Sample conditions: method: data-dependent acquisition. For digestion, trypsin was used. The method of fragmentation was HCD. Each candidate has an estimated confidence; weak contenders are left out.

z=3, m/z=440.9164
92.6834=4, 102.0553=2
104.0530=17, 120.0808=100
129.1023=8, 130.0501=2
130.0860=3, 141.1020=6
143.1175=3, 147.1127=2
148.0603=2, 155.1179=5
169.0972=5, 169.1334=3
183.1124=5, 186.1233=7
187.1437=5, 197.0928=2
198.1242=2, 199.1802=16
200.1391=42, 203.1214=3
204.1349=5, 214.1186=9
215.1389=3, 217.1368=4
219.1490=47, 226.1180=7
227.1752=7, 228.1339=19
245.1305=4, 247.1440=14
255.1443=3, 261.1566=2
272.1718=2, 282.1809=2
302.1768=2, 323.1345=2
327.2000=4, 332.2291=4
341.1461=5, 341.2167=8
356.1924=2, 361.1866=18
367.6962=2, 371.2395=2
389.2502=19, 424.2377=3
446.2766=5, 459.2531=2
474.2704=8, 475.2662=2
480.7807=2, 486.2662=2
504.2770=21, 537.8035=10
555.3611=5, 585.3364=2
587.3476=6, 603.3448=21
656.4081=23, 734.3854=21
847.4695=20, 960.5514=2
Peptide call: FVNILMVDGK(+57.02)K
Probability: 70%
Precursor neutral mass: 1319.727 Da
Fragment ions:
104.05	immonium M
120.08	immonium F
129.10	y1-H2O
130.09	y1-NH3
147.11	y1
186.12	int. VN-CO
199.18	int. IL-CO
200.14	int. NI-CO
214.12	int. VN
217.14	int. LM-CO
219.15	a2
227.18	int. IL
228.13	int. NI
245.13	int. LM
247.14	b2
302.18	y5++
327.20	int. VNI
332.23	y2
341.22	int. NIL
361.19	b3
367.70	y6++
371.24	y3-H2O
389.25	y3
424.24	y7++
446.28	a4
474.27	b4
480.78	y8++
486.27	y4-H2O
504.28	y4
537.80	y9++
585.34	y5-H2O
603.34	y5
734.39	y6
847.47	y7
960.55	y8